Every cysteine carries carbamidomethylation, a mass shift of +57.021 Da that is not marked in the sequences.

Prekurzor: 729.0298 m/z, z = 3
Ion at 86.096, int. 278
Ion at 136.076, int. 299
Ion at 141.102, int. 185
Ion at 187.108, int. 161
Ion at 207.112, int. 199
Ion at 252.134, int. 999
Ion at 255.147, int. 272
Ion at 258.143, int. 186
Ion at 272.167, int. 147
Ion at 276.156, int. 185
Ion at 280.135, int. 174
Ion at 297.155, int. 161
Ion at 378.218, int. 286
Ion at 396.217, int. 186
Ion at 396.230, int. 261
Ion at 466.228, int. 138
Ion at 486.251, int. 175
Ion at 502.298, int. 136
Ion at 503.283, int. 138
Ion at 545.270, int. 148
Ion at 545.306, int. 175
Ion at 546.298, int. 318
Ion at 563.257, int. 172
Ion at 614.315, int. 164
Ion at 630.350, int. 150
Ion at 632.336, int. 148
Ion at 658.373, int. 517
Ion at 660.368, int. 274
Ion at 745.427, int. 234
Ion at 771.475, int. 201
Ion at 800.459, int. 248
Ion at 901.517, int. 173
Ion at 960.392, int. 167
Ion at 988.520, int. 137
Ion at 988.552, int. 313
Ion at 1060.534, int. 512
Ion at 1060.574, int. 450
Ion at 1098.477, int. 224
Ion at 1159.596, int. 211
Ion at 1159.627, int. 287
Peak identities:
502.298,y4
630.350,y5
800.459,y7
901.517,y8
988.552,y9
1098.477,b10
258.143,y2-NH3
545.270,b6-H2O
207.112,a2
86.096,imm(L/I)
136.076,imm(Y)
Putative peptide: YAGSALQYEDVSTAVQNLQK
How sure: 90%
Other possibilities: none
Molecular formula: C95H149N25O34; Theoretical neutral mass: 2184.0699 Da; Error: -1.1 ppm; Bond coverage: 6 of 19; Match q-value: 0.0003; Source protein: Vacuolar protein sorting-associated protein VTA1 homolog (VTA1, Q9NP79); Protein's organism: Homo sapiens; Order not fixed by the main ion series: Y1-D10, A14-V15, N17-K20

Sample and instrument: The sample under study is from Homo sapiens. Shotgun proteome profiling of a human induced pluripotent stem cell line using a long monolithic silica C18 column without prefractionation. Replicate injections were measured to build a protein database; no experimental comparison is designed. Digestion of the proteins employed trypsin. MS/MS acquired on TripleTOF 5600.